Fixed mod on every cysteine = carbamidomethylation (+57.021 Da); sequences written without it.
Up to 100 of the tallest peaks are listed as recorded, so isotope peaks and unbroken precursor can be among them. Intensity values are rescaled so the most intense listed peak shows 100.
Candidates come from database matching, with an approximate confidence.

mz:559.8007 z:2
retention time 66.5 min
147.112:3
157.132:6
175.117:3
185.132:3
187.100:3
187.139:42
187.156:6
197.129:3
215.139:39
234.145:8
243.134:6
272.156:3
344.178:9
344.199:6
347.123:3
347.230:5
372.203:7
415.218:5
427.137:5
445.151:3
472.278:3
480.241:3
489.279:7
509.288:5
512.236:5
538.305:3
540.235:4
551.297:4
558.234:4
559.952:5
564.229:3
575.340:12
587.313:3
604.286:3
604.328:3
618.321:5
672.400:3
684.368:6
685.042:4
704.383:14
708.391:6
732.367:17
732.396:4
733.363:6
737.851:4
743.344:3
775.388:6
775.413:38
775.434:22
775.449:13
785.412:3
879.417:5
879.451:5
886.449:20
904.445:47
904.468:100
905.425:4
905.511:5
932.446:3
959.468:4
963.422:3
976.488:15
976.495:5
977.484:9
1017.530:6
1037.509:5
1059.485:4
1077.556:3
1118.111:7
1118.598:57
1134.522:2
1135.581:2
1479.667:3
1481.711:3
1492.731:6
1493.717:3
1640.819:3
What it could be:
#1 TLEAEDLISK (prob. 99%)
PTMs: none
Calculated mass: 1117.5867 Da
Error: +0.2 ppm
Share of listed intensity explained: 45%
Backbone bonds with an ion: 8 of 9
Stretches of unproven order: D6-L7
Explained peaks:
147.112 → y1
197.129 → b2-H2O
215.139 → b2
234.145 → y2
344.178 → b3
347.230 → y3
415.218 → b4
551.297 → p-NH3 2+
575.340 → y5
704.383 → y6
775.413 → y7
886.449 → y8-H2O
904.468 → y8
1017.530 → y9
1118.598 → p

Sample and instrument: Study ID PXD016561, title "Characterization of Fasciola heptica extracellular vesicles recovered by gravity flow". Species of origin: Fasciola hepatica. Recorded for this sample: material: extracellular vesicles from excretory-secretory products; time: adult stage, 5 h culture; extract: gravity flow dialysis isolation. Proteolysis: trypsin.